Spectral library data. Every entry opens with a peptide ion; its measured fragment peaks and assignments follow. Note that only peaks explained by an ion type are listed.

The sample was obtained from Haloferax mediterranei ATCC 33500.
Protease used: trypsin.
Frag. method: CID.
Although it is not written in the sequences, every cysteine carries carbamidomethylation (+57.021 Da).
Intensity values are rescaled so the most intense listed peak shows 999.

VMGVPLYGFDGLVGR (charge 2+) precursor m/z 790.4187
72.080, 299 imm. V;
86.095, 277 imm. L/I;
104.051, 147 imm. M;
120.081, 99 imm. F;
211.142, 157 internal PL;
231.113, 659 b2;
254.150, 198 internal GVP;
288.137, 921 b3;
359.210, 509 a4;
387.205, 490 b4;
501.313, 192 y5;
597.320, 613 y11²⁺;
616.338, 135 y6;
820.428, 238 y8;
983.486, 366 y9;
1193.624, 999 y11
Probability correct: 0.99

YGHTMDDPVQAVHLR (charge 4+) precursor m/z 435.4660
70.065, 914 imm. P;
72.079, 726 imm. V;
86.096, 565 imm. L/I;
104.051, 193 imm. M;
110.069, 235 imm. H;
136.076, 604 imm. Y;
213.085, 210 internal DP;
213.135, 216 y3²⁺;
228.135, 178 internal VQ;
231.061, 241 internal DD;
262.665, 175 y4²⁺;
298.191, 157 y5²⁺;
307.188, 999 y8³⁺;
353.136, 193 b6²⁺;
353.703, 889 y6-NH3²⁺;
362.218, 639 y6²⁺;
410.649, 550 b7²⁺;
411.749, 611 y7²⁺;
425.264, 358 y3;
431.208, 333 prec-NH3⁴⁺;
451.759, 188 y8-NH3²⁺;
460.279, 667 y8²⁺;
517.781, 241 y9²⁺;
575.309, 239 y10²⁺;
595.368, 384 y5;
705.262, 155 b6;
723.418, 246 y6;
802.290, 177 b7-H2O
Probability correct: 0.99

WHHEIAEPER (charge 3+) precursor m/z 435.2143
70.063, 226 imm. P;
86.096, 799 imm. L/I;
102.054, 493 imm. E;
110.071, 302 imm. H;
112.086, 263 imm. R-NH3;
159.089, 999 imm. W;
175.121, 325 y1;
201.113, 728 y3²⁺;
295.626, 435 b4²⁺;
401.214, 994 y3;
452.202, 461 b7²⁺;
530.265, 218 y4;
590.242, 324 b4;
601.292, 489 y5
Probability correct: 0.98

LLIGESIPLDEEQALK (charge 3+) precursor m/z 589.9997
70.064, 674 imm. P;
84.080, 84 imm. K-NH3;
86.096, 999 imm. L/I;
147.112, 79 y1;
185.127, 57 internal AL;
187.072, 85 internal GE;
199.177, 95 a2;
201.121, 72 internal SI;
227.174, 236 b2;
300.154, 98 internal IGE;
326.170, 110 internal PLD;
459.289, 96 y4;
521.771, 802 y9²⁺;
526.324, 95 b5;
595.344, 142 b6-H2O;
613.353, 137 b6;
708.429, 59 b7-H2O;
726.434, 85 b7;
832.403, 166 y7;
945.481, 108 y8;
1042.535, 248 y9
Probability correct: 0.99

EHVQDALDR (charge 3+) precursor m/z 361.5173
86.096, 654 imm. L/I;
110.072, 81 imm. H;
175.116, 203 y1;
244.092, 85 internal QD;
249.096, 177 b2-H2O;
290.143, 551 y2;
295.151, 100 y5²⁺;
296.624, 96 b5-NH3²⁺;
305.140, 55 b5²⁺;
348.168, 153 b3-H2O;
403.228, 999 y3;
474.260, 148 y4;
476.218, 72 b4-H2O;
571.275, 54 y5-H2O;
589.287, 109 y5;
591.256, 137 b5-H2O;
609.264, 407 b5;
680.294, 101 b6
Probability correct: 0.90